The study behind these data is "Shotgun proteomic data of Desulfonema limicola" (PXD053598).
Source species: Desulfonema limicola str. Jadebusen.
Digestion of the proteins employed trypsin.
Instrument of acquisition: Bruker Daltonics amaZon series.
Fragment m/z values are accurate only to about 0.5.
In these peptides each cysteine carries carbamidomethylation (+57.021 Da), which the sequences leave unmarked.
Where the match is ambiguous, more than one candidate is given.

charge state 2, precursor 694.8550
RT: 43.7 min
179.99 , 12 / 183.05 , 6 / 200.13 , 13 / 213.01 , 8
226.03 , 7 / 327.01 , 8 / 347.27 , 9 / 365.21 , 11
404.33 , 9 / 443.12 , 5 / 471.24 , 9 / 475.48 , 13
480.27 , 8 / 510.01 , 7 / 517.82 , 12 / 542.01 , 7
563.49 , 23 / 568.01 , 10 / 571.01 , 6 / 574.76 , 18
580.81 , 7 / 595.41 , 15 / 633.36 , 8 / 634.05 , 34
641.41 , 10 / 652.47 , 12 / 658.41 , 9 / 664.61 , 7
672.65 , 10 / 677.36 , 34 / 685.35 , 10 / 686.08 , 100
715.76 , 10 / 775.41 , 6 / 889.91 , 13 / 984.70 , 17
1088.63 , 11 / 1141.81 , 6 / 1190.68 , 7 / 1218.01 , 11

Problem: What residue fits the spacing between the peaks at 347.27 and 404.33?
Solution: The spacing of 57.06 matches glycine (G), whose residue mass is 57.02.

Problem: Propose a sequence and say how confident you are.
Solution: {"AQTAQDEAVAGSLK": "near certain"}

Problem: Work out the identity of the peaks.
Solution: 686.08 [precursor-H2O++], 595.41 [y12++], 475.48 [y5+], 200.13 [b2+], 1088.63 [y11+], 404.33 [y4+], 347.27 [y3+], 183.05 [b2-NH3+]